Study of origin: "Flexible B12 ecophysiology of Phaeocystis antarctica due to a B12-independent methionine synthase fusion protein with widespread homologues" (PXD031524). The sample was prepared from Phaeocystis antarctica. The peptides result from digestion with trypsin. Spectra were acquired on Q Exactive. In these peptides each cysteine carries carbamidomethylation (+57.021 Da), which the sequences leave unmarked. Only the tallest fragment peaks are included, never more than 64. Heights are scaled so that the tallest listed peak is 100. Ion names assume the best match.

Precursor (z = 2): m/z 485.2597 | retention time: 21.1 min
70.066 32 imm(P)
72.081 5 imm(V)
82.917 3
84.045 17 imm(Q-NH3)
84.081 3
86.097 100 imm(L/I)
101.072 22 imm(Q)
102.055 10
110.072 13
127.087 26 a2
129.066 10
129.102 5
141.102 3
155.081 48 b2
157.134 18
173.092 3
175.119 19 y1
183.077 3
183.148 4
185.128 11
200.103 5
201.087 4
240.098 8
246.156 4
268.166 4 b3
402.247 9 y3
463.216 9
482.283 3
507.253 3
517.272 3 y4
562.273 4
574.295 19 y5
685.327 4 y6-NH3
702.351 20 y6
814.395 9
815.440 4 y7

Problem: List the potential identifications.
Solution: GPIQGDVQR 99%